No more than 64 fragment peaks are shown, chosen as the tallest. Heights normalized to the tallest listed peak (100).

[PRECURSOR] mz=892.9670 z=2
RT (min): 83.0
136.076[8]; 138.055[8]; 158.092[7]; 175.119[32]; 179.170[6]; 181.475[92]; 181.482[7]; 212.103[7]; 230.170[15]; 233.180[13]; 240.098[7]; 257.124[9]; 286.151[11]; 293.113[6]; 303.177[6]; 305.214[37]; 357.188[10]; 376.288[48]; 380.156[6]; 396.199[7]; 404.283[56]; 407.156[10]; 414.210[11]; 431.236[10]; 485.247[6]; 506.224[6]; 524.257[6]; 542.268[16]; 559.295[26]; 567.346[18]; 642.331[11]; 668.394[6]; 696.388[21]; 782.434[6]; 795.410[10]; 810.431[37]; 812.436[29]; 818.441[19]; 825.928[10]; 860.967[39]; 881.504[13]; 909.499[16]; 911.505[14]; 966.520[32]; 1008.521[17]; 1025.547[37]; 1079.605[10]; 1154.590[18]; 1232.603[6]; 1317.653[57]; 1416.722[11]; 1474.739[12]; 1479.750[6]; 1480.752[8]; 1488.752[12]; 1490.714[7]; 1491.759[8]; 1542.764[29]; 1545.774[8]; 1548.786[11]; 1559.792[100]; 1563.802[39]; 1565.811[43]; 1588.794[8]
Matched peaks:
| m/z | ion |
|---|---|
| 175.119 | y1 +R |
| 303.177 | y2 +Q |
| 431.236 | y3 +Q |
| 559.295 | y4 +Q |
| 404.283 | b1 +[TMTpro]-V |
| 567.346 | b2 +Y |
| 696.388 | b3 +E |
| 810.431 | b4 +N |
| 909.499 | b5 +V |
| 966.520 | b6 +G |
| 1079.605 | b7 +L |
| 158.092 | y1-NH3 |
| 286.151 | y2-NH3 |
| 414.210 | y3-NH3 |
| 542.268 | y4-NH3 |
| 642.331 | y5-CH4SO |
| 812.436 | y7-CH4SO |
| 911.505 | y8-CH4SO |
| 1025.547 | y9-CH4SO |
| 1154.590 | y10-CH4SO |
| 1317.653 | y11-CH4SO |
| 376.288 | a1 |
| 668.394 | a3 |
| 782.434 | a4 |
| 881.504 | a5 |
| 860.967 | precursor-CH4SO++ |
| 407.156 | YEN internal |
| 506.224 | YENV internal |
| 136.076 | immonium Y |
| 305.214 | whole tag |
Proposed sequence: [TMTpro]-VYENVGLM[Oxidation]QQQR (confidence 99%)
Mods: a TMTpro tag on the N-terminus and oxidation on M8 | Elemental formula: C70[13C]7H126N20[15N]2O24S | Theoretical neutral mass: 1783.9212 Da | Precursor mass error: -1.0 ppm | Cleavages seen: 11 of 11 | Precursor neutral mass: 1783.919 Da | Order not fixed by the main ion series: none

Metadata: Organisms in this study: Homo sapiens and Mus musculus. Conditions of this sample: run type: fraction series; material: hippocampus; tmt channels: wild type and Crbn knockout mice (4 each); fraction: 10. Cleaved with trypsin. Tandem mass spectra were obtained on Orbitrap Eclipse by means of HCD fragmentation.